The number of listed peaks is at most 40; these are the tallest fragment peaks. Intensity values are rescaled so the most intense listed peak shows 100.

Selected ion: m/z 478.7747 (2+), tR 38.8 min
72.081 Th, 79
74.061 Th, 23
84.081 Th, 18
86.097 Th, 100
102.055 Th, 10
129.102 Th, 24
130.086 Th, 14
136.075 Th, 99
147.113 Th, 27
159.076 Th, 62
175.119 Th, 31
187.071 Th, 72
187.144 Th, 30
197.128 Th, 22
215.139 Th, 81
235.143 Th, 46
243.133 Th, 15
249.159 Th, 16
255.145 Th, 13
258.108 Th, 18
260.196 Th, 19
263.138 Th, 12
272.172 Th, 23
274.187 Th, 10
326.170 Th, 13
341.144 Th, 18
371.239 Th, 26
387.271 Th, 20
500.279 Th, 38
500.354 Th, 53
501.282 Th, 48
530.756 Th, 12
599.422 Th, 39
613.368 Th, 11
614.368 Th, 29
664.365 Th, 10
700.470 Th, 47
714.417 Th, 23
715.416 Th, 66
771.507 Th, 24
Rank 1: EITLEVPR (confidence 0.99)
PTMs: none; Precursor mass error: +1.0 ppm; Intensity explained: 36%; Cleavages seen: 6 of 7; Protein: ABC-type polar-amino-acid transporter (RAM_12020, A0A9R0NUG9); Position in protein: 19-26; Taxon: Amycolatopsis mediterranei; Observed mass: 955.535 Da; Stretches of unproven order: E1-I2
Assigned peaks:
72.081 Th, 79 "immonium V"
74.061 Th, 23 "immonium T"
84.081 Th, 18 "none"
86.097 Th, 100 "immonium L/I"
102.055 Th, 10 "a1"
129.102 Th, 24 "none"
130.086 Th, 14 "none"
136.075 Th, 99 "none"
147.113 Th, 27 "none"
159.076 Th, 62 "none"
175.119 Th, 31 "y1"
187.071 Th, 72 "none"
187.144 Th, 30 "none"
197.128 Th, 22 "none"
215.139 Th, 81 "a2"
235.143 Th, 46 "none"
243.133 Th, 15 "b2"
249.159 Th, 16 "none"
255.145 Th, 13 "y2-NH3"
258.108 Th, 18 "none"
260.196 Th, 19 "none"
263.138 Th, 12 "none"
272.172 Th, 23 "y2"
274.187 Th, 10 "none"
326.170 Th, 13 "b3-H2O"
341.144 Th, 18 "none"
371.239 Th, 26 "y3"
387.271 Th, 20 "none"
500.279 Th, 38 "y4"
500.354 Th, 53 "none"
501.282 Th, 48 "none"
530.756 Th, 12 "none"
599.422 Th, 39 "none"
613.368 Th, 11 "y5"
614.368 Th, 29 "none"
664.365 Th, 10 "none"
700.470 Th, 47 "none"
714.417 Th, 23 "y6"
715.416 Th, 66 "none"
771.507 Th, 24 "none"

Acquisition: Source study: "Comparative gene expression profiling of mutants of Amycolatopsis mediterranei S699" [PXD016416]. This one is from Amycolatopsis mediterranei S699. The sample: material: cells. The proteins underwent trypsin digestion. Which instrument? Q Exactive.